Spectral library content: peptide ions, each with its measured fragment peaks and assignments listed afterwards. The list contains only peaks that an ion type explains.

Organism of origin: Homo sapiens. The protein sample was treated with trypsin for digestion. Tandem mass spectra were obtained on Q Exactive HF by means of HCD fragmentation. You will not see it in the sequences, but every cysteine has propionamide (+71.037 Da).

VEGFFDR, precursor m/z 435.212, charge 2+
72.081		92 = immonium V;
84.045		5 = immonium E-H2O;
102.055		10 = immonium E;
112.088		1 = immonium R-NH3;
120.081		100 = immonium F;
158.093		1 = y1-NH3+;
175.119		29 = y1+;
201.123		37 = a2+;
229.118		11 = b2+;
286.141		1 = b3+;
290.146		2 = y2+;
420.188		2 = y3-NH3+;
437.214		7 = y3+;
641.305		19 = y5+;
770.341		5 = y6+
Probability: 98%

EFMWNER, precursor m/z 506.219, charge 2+
84.044		14 = immonium E-H2O;
87.055		6 = immonium N;
102.055		13 = a1+;
104.053		100 = immonium M;
112.087		6 = immonium R-NH3;
120.080		72 = immonium F;
158.091		6 = y1-NH3+;
159.091		53 = immonium W;
175.118		50 = y1+;
244.092		4 = int NE;
249.122		71 = a2+;
259.107		11 = b2-H2O+;
277.116		16 = b2+;
290.131		11 = int MW-CO;
294.132		8 = y4-NH3++;
304.160		14 = y2+;
318.125		7 = int MW;
390.143		5 = b3-H2O+;
401.175		13 = y3-NH3+;
418.202		62 = y3+;
587.253		10 = y4-NH3+;
604.280		89 = y4+;
735.320		51 = y5+
Probability: 99%

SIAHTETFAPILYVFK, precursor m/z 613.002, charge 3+
129.102		18 = y1-H2O+;
130.086		14 = y1-NH3+;
136.076		19 = immonium Y;
147.112		22 = y1+;
173.128		18 = a2+;
183.149		48 = int PI-CO;
201.123		5 = b2+;
209.102		5 = int AH;
211.144		42 = int PI;
227.175		6 = int IL;
239.113		4 = int HT;
263.137		5 = int YV;
276.168		5 = y2-H2O+;
277.153		28 = y2-NH3+;
294.181		43 = y2+;
324.228		32 = int PIL;
376.223		13 = y3-NH3+;
381.223		5 = a4+;
390.240		6 = int ILY;
393.249		23 = y3+;
409.219		12 = b4+;
440.269		65 = y7++;
470.731		4 = b9-H2O++;
487.291		38 = int PILY;
489.308		4 = int ILYV;
510.264		18 = b5+;
556.314		32 = y4+;
586.360		20 = int PILYV;
621.303		6 = b6-H2O+;
639.306		28 = b6+;
669.396		61 = y5+;
722.344		52 = b7-H2O+;
740.355		46 = b7+;
782.478		34 = y6+;
869.414		42 = b8-H2O+;
879.533		100 = y7+;
887.418		28 = b8+;
940.444		7 = b9-H2O+;
950.572		6 = y8+;
958.457		30 = b9+
Probability: 99%

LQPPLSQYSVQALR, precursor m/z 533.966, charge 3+
136.075		100 = immonium Y;
175.119		69 = y1+;
225.122		21 = b2-NH3+;
242.149		40 = b2+;
288.202		16 = y2+;
308.197		31 = int PPL;
313.187		23 = int QAL;
359.238		21 = y3+;
487.300		60 = y4+;
523.284		19 = int PPLSQ;
586.366		38 = y5+;
673.398		82 = y6+;
679.872		48 = y12++;
680.375		53 = y12++ M+1;
836.460		47 = y7+
Probability: 99%